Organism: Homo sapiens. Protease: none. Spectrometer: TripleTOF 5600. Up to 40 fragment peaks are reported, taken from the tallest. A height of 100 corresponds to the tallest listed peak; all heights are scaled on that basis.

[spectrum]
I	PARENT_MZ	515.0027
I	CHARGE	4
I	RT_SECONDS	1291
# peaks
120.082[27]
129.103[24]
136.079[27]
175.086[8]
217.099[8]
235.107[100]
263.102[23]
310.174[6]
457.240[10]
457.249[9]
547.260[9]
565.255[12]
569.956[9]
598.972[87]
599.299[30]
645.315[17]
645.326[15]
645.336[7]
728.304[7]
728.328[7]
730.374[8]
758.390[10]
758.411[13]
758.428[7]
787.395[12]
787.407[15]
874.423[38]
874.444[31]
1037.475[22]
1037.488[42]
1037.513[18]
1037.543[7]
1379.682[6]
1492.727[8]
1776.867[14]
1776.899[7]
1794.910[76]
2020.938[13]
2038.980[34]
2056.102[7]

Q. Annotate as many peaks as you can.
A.
immonium F 120.082
y1-H2O 129.103
a2 235.107
b2 263.102
y2 310.174
y3 457.249
b5-H2O 547.260
b5 565.255
y14+++ 569.956
y15+++ 598.972
b13-NH3++ 728.328
y6 787.395
y7 874.423
y8 1037.488
y12 1492.727
y15-H2O 1776.867
y15 1794.910

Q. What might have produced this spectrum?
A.
#1 DFSSKLDNIYSSDKFYK (confidence 99%)

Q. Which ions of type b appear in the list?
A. b2 and b5.

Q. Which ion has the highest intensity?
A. The peak at m/z 235.107 is assigned to a2, which represents the first 2 residues (DF), charge 1+, minus CO.